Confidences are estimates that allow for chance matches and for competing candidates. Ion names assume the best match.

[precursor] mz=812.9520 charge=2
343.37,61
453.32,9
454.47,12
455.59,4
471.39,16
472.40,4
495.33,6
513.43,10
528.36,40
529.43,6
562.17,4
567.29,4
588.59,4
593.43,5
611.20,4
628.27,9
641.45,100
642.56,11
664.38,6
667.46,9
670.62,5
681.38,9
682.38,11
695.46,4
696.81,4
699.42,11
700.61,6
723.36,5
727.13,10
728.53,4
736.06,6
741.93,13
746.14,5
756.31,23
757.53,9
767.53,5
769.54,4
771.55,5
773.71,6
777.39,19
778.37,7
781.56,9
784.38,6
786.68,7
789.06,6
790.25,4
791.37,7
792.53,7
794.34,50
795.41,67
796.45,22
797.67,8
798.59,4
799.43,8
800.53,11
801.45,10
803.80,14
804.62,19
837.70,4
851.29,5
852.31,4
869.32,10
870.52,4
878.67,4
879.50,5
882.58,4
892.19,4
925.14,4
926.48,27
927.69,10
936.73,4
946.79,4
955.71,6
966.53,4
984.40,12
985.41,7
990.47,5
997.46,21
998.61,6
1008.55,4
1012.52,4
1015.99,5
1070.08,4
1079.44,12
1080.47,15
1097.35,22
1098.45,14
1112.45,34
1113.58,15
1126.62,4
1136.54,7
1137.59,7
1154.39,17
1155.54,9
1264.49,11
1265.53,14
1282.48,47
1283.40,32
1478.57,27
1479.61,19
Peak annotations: y3 343.37, y4-H2O 453.32, y4 471.39, y4 isotope 472.40, b5-H2O 495.33, b5 513.43, y5 528.36, y5 isotope 529.43, b6-NH3 611.20, b6 628.27, y6 641.45, y6 isotope 642.56, b7-H2O 681.38, b7-NH3 682.38, b7 699.42, b7 isotope 700.61, y14^2+ 727.13, y7 756.31, y15^2+ 777.39, a8 784.38, b8-H2O 794.34, b8-NH3 or y8-H2O 795.41, p-H2O^2+ 803.80, b9-H2O 851.29, b9 869.32, b9 isotope 870.52, y9 926.48, b10-H2O 966.53, b10 984.40, b10 isotope 985.41, y10 997.46, y10 isotope 998.61, b11-H2O 1079.44, b11-NH3 1080.47, b11 1097.35, b11 isotope 1098.45, y11 1112.45, y11 isotope 1113.58, b12-H2O 1136.54, b12 1154.39, b12 isotope 1155.54, b13-H2O 1264.49, b13-NH3 1265.53, b13 1282.48, b13 isotope 1283.40, b15 1478.57, b15 isotope 1479.61
Assignment: ATLNLDAIGDIGQPVK - 99%
Calculated mass: 1623.8832 Da
Precursor mass error: +3.9 ppm
Matched intensity: 73%
Backbone bonds with an ion: 11 of 15
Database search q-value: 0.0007
Stretches of unproven order: L3-L5, I8-G9, P14-V15

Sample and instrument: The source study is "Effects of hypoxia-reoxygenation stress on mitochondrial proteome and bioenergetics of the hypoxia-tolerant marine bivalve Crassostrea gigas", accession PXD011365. The sample is from Magallana gigas. Protein cleavage by trypsin. Fragmented using CID. Low-resolution MS/MS; allow 0.5 m/z on fragment masses.